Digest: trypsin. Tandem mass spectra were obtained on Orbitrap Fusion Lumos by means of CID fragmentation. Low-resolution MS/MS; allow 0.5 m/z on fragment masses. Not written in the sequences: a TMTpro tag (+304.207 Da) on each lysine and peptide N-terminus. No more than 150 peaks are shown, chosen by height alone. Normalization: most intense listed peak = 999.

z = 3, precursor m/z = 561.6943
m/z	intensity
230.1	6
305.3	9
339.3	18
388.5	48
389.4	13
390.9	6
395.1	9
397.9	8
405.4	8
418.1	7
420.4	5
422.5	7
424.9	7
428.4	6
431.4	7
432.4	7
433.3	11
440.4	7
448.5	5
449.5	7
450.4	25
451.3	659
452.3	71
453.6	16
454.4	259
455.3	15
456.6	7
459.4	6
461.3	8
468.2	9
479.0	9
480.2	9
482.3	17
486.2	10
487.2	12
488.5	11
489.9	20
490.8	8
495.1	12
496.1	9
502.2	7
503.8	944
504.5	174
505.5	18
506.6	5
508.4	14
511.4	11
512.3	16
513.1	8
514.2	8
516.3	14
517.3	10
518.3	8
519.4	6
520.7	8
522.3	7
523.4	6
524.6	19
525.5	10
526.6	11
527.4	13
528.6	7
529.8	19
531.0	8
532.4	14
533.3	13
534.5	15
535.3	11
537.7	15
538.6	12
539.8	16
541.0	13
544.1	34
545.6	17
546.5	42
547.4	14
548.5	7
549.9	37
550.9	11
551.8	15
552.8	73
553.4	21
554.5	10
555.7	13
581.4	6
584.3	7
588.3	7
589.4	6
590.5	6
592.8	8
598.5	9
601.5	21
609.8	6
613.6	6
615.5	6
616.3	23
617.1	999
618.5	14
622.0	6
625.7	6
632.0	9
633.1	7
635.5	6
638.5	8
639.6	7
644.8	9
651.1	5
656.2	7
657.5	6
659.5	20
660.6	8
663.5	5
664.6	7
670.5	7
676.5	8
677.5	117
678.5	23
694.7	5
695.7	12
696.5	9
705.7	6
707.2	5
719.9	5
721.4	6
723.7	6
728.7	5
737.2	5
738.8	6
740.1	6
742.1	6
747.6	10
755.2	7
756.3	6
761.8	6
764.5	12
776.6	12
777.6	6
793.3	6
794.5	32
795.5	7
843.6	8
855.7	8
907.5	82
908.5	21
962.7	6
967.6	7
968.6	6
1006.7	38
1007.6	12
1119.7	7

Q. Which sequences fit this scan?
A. DIFGGLVLLK (0.98)

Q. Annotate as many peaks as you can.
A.
y1 451.3
y1 iso1 452.3
b6^2 454.4
b7^2 503.8
y2-H2O 546.5
y2-H2O iso1 547.4
b9^2 617.1
y3-H2O 659.5
y3-H2O iso1 660.6
y3 677.5
y3 iso1 678.5
b5 794.5
b5 iso1 795.5
b6 907.5
b6 iso1 908.5
b7 1006.7
b7 iso1 1007.6